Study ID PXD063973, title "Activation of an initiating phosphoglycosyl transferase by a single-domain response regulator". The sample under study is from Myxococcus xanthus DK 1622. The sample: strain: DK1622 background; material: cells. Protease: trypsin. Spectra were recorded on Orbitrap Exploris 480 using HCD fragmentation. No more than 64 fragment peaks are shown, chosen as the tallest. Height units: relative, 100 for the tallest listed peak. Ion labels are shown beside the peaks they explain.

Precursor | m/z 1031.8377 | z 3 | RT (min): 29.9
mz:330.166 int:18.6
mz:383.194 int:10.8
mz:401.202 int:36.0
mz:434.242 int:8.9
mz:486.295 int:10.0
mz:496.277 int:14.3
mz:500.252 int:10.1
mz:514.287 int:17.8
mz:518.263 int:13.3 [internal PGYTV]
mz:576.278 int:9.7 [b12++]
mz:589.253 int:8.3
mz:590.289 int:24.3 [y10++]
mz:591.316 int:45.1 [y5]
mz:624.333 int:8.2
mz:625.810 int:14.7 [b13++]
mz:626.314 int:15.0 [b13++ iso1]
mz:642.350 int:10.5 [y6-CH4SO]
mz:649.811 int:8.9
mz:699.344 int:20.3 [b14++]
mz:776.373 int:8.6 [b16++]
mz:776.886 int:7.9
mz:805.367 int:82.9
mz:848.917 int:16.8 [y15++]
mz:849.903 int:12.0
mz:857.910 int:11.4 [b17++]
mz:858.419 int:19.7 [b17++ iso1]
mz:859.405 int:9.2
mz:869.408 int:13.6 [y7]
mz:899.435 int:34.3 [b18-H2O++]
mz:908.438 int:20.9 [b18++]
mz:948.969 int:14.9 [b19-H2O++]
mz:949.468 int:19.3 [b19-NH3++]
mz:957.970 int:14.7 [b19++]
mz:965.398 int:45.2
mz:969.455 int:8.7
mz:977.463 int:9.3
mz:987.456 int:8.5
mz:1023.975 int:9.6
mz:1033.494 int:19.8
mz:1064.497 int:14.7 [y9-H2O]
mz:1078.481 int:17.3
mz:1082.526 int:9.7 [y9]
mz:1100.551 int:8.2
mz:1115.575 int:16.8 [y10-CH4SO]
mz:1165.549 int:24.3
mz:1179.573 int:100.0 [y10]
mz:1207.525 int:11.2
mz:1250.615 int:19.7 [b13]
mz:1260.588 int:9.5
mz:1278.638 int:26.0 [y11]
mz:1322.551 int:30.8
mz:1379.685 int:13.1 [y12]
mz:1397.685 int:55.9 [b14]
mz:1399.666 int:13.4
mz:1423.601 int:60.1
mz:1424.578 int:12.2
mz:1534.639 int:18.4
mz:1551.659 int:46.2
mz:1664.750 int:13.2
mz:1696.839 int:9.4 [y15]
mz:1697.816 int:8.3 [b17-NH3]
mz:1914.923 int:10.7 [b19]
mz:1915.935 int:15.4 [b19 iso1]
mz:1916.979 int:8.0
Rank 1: VPGGPNVRDDSGVFPGYTVPNVYDPM[Oxidation]ISK
Est. probability: 90%
Other possibilities: -
Modifications: oxidation on M26 | Chemical formula: C138H209N35O44S | Precursor mass error: -0.0 ppm | Intensity explained: 50% | Backbone bonds with an ion: 10 of 28 | From protein: Propionyl-CoA carboxylase, alpha subunit (pccA, Q1DDA2) | Protein's organism: Myxococcus xanthus | Observed mass: 3092.491 Da | Order not shown by the fragments: V1-G12, P15-G16, N21-V22, Y23-D24, P25-K29